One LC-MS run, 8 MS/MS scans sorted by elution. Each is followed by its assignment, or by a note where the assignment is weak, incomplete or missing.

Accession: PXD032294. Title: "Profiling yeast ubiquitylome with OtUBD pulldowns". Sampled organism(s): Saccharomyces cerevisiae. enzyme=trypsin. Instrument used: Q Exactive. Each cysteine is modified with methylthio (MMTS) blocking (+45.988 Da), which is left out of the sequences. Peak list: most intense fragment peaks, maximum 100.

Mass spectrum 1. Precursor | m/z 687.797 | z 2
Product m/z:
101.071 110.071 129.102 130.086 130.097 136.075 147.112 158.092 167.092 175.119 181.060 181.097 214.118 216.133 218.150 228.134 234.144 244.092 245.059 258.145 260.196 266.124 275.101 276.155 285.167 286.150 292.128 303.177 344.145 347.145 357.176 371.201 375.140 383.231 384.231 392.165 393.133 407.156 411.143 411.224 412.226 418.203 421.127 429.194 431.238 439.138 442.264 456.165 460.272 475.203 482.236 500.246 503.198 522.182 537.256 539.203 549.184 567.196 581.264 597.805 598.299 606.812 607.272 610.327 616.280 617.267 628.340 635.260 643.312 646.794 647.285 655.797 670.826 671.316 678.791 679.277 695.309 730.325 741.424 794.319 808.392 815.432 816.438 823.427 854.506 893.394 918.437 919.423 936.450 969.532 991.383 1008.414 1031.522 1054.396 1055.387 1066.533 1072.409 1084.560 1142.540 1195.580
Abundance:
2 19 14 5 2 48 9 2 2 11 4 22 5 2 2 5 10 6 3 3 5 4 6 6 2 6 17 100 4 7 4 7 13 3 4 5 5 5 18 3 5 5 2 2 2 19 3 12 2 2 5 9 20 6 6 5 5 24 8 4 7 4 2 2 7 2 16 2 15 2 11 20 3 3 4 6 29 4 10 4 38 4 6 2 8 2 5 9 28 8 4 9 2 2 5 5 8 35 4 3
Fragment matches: 175.119 is y1 +R | 303.177 is y2 +Q | 418.203 is y3 +D | 581.264 is y4 +Y | 695.309 is y5 +N | 808.392 is y6 +L | 936.450 is y7 +Q | 537.256 is y8++ +H | 245.059 is b2 +M(+15.99)N(-17.03) | 439.138 is b4 +GH | 567.196 is b5 +Q | 794.319 is b7 +LN | 1072.409 is b9 +YD | 158.092 is y1-NH3 | 285.167 is y2-H2O | 286.150 is y2-NH3 | 918.437 is y7-H2O | 919.423 is y7-NH3 | 181.060 is b2-CH4SO | 375.140 is b4-CH4SO | 421.127 is b4-H2O | 503.198 is b5-CH4SO | 549.184 is b5-H2O | 616.280 is b6-CH4SO | 730.325 is b7-CH4SO | 1008.414 is b9-CH4SO | 1054.396 is b9-H2O | 1055.387 is b9-NH3 | 411.143 is a4 | 539.203 is a5 | 655.797 is parent-CH4SO++ | 678.791 is parent-H2O++ | 679.277 is parent-NH3++ | 228.134 is internal LN | 244.092 is internal DQ | 266.124 is internal HQ | 407.156 is internal YDQ | 101.071 is Imm-Q | 110.071 is Imm-H | 136.075 is Imm-Y
Sequences that fit:
- M(+15.99)N(-17.03)GHQLNYDQR, 0.75

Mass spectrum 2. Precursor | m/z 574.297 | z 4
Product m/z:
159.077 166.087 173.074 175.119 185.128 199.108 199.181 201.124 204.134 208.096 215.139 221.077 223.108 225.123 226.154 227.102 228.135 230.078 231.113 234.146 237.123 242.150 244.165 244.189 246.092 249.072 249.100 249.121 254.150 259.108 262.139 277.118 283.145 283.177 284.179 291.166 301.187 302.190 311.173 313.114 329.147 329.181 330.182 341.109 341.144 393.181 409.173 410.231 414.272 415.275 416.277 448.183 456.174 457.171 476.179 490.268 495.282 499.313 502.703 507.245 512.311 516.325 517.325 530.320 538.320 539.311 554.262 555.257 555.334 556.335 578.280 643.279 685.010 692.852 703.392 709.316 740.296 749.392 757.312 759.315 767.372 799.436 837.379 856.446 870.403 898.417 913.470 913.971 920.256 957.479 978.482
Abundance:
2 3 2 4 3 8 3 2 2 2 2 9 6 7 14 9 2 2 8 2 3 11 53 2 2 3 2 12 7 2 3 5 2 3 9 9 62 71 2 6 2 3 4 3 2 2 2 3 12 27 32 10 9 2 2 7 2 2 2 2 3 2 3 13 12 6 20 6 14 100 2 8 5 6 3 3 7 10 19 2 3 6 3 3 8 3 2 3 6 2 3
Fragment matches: 204.134 is y2 +GK | 291.166 is y3 +S | 507.245 is y5 +TD | 578.280 is y6 +A | 709.316 is y7 +M | 692.852 is y13++ | 749.392 is y14++ +I | 856.446 is y16++ +DV | 913.470 is y17++ +N | 242.150 is b2 +IQ | 225.123 is b2-NH3 | 913.971 is y17++ isotope
Sequences that fit:
- IQPENDVITARPHLMATDSGK isolated at M+1, 0.90
Elemental formula: C97H161N29O33S; Calculated monoisotopic mass: 2292.1532 Da; Cleavages seen: 10 of 20; Order taken from the database: I1-Q2, P3-E4, D6-V7, T9-L14, T17-D18, G20-K21

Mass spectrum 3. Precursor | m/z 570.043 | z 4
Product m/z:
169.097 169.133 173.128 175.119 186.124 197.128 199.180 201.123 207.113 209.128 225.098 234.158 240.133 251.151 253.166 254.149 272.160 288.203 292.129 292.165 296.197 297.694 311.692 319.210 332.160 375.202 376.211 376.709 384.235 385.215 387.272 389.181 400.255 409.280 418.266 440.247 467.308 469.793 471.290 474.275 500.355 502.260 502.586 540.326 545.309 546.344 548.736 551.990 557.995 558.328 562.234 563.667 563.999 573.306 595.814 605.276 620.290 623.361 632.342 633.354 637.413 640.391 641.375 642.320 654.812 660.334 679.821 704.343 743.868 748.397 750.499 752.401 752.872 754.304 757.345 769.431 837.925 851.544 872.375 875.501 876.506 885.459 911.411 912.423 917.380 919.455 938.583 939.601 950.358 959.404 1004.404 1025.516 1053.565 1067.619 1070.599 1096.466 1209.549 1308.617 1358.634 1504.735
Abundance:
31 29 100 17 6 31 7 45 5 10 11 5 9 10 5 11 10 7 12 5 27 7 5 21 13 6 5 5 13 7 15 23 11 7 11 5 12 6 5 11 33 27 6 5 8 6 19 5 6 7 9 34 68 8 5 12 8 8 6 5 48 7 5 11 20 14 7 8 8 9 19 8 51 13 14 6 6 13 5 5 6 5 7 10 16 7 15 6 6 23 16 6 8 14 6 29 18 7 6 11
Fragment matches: no assignments
Sequences that fit: no reliable match

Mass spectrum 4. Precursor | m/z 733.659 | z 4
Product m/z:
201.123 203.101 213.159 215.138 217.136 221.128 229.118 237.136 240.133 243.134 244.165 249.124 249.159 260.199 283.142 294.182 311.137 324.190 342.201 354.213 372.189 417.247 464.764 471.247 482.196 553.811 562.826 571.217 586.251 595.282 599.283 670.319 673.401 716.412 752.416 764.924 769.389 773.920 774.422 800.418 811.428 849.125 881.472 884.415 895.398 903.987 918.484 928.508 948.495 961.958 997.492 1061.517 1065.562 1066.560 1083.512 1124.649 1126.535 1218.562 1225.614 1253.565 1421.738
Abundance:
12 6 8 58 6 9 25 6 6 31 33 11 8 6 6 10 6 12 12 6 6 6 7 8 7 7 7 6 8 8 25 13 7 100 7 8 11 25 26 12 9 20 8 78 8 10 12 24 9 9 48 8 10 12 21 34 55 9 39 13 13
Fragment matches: 244.165 is y2 +PK | 800.418 is y6 | 928.508 is y7 +K | 464.764 is y7++ | 1124.649 is y9 +PV | 562.826 is y9++ | 849.125 is y22+++ | 201.123 is b2 +SL | 773.920 is b15++ | 903.987 is b17++ +PY | 354.213 is y3-H2O | 553.811 is y9-H2O++ | 240.133 is b3-H2O | 764.924 is b15-H2O++ | 774.422 is b15++ isotope
Sequences that fit:
- SLGKPGSMHLRPIATPYPVKEWLQPK isolated at M+1, 0.90
Elemental formula: C136H216N36O34S; Calculated monoisotopic mass: 2929.6000 Da; Cleavages seen: 7 of 25; Order taken from the database: S1-L2, G3-K4, P5-T15, P16-Y17, P18-V19, E21-Q24, P25-K26

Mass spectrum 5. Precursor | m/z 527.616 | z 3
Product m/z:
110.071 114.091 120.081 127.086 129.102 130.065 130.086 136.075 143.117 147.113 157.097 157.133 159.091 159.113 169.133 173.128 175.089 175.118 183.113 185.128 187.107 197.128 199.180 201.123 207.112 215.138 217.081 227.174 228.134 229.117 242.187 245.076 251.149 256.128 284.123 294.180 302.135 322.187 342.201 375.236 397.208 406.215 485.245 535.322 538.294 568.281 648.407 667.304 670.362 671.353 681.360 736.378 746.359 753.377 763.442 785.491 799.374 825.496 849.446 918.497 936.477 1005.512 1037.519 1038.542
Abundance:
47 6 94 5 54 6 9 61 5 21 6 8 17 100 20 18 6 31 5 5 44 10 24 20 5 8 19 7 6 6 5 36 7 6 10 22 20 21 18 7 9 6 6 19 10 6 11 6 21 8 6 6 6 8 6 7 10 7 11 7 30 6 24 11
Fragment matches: 147.113 is y1 +K | 294.180 is y2 +F | 535.322 is y4 +LQ | 648.407 is y5 +I | 185.128 is b2 +AI | 322.187 is b3 +H | 485.245 is b4 +Y | 746.359 is b6 +FN | 129.102 is y1-H2O | 130.086 is y1-NH3 | 157.133 is a2 | 342.201 is internal DIL | 110.071 is Imm-H | 120.081 is Imm-F | 136.075 is Imm-Y
Sequences that fit:
- AIHYFNADILQFK isolated at M+1, 0.98
Elemental formula: C76H110N18O19; Calculated monoisotopic mass: 1578.8195 Da; Cleavages seen: 8 of 12; Order taken from the database: A1-I2, F5-N6, A7-D8, L10-Q11

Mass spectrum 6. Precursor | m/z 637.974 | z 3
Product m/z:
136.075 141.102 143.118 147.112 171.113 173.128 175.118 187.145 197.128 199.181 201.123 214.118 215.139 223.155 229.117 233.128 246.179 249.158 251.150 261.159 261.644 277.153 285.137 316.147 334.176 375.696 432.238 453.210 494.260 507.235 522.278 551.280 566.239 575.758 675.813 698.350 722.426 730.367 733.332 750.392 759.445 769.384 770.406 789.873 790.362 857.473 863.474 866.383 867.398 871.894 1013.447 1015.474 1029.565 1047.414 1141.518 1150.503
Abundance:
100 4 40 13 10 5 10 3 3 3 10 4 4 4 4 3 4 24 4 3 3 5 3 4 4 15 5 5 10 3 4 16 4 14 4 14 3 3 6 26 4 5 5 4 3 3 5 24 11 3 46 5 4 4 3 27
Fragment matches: 147.112 is y1 +K | 494.260 is y4 +PSY | 551.280 is y5 +G | 698.350 is y6 +F | 769.384 is y7 +A | 1047.414 is y9 +CE | 522.278 is b4 | 261.644 is b4++ | 750.392 is b6 +LD | 375.696 is b6++ | 863.474 is b7 +L | 432.238 is b7++ | 1141.518 is b9 +CE | 136.075 is Imm-Y
Sequences that fit:
- HRLDLDLCEAFGPSYK isolated at M+2, 0.98
Elemental formula: C84H128N22O25S2; Calculated monoisotopic mass: 1908.8862 Da; Cleavages seen: 8 of 15; Order taken from the database: H1-D4, L5-D6, C8-E9, P13-Y15

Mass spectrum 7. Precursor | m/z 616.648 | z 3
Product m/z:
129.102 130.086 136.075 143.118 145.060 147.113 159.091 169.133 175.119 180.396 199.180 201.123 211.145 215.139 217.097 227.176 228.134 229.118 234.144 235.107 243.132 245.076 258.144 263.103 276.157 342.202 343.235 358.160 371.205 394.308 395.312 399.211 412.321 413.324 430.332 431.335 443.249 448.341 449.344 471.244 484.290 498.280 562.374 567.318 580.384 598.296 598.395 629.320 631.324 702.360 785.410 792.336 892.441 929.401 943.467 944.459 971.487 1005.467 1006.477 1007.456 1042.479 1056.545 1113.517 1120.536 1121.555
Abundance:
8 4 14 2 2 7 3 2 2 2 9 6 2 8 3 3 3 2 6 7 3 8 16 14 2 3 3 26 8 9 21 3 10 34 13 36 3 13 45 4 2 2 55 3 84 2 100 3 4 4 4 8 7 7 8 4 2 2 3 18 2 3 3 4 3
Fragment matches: 147.113 is y1 +K | 234.144 is y2 +S | 371.205 is y3 +H | 484.290 is y4 +L | 631.324 is y5 +M(+15.99) | 702.360 is y6 +A | 892.441 is y7 +W(+3.99) | 1007.456 is y8 +D | 1120.536 is y9 +I | 145.060 is b2 +SG | 258.144 is b3 +I | 129.102 is y1-H2O | 130.086 is y1-NH3 | 943.467 is y8-CH4SO | 1056.545 is y9-CH4SO | 159.091 is Imm-W
Sequences that fit:
- SGIIEDLIDW(+3.99)AM(+15.99)LHSK, 0.40

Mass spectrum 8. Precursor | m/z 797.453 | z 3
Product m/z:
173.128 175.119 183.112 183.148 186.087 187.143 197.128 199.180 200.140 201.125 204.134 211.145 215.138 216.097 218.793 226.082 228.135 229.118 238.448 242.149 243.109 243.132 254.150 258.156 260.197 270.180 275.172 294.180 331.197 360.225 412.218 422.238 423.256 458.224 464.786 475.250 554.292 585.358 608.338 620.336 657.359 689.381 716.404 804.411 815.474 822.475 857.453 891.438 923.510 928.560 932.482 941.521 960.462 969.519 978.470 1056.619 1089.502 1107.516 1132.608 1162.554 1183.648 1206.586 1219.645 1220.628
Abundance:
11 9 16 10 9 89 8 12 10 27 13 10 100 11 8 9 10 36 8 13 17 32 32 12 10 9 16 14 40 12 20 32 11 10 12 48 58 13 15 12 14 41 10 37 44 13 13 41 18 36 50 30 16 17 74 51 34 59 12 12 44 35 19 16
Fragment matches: 260.197 is y2 +IK | 423.256 is y3 +Y | 657.359 is y5 +SF | 932.482 is y7 +FQ | 1132.608 is y9 +SL | 1219.645 is y10 +S | 716.404 is b6 | 815.474 is b7 +V | 928.560 is b8 +L | 464.786 is b8++ | 1056.619 is b9 +Q | 585.358 is b10++ +L
Sequences that fit:
- YVRPLSVLQLSSLFQSFYIK isolated at M+2, 0.99
Elemental formula: C115H178N26O29; Calculated monoisotopic mass: 2387.3253 Da; Cleavages seen: 10 of 19; Order taken from the database: Y1-S6, S12-L13, F14-Q15, S16-F17, I19-K20